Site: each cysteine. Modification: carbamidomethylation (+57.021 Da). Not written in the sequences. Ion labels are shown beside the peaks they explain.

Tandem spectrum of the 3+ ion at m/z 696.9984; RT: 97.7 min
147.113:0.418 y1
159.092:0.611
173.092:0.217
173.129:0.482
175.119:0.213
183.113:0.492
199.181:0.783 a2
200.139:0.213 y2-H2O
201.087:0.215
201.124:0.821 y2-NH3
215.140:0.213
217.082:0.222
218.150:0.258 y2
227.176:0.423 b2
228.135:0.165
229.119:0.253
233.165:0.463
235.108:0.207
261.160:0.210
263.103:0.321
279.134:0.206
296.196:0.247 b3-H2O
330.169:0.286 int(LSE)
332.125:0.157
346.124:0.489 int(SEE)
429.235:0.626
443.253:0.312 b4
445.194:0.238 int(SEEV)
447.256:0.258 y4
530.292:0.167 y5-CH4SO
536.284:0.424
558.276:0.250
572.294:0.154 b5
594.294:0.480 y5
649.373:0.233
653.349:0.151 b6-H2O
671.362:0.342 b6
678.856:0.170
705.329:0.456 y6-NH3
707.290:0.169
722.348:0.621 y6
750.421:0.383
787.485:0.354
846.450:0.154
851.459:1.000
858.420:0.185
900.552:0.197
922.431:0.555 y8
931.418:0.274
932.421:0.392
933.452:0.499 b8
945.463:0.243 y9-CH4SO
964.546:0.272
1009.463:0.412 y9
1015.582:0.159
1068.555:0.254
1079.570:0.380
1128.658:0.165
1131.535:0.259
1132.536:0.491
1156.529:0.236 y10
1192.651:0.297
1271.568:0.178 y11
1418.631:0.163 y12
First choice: LLSEEVFDFSAEQM[+15.9949]TQAK (confidence 0.99)
Chemical formula: C91H141N21O33S
Calculated monoisotopic mass: 2087.9721 Da
Intensity explained: 44%
Species: Saccharomyces cerevisiae
Precursor neutral mass: 2087.973 Da

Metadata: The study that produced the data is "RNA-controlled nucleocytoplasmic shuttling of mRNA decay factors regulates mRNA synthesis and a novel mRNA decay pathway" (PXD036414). Sample: Saccharomyces cerevisiae. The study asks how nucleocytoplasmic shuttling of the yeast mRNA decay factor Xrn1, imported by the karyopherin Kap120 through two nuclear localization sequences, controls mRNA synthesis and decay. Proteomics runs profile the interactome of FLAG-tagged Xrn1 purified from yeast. Conditions of this sample: treatment: anti-FLAG pull-down (bait Xrn1-FLAG); extract: SDS-PAGE in-gel tryptic digest. For digestion, trypsin was used. Fragmentation: HCD; instrument: Q Exactive.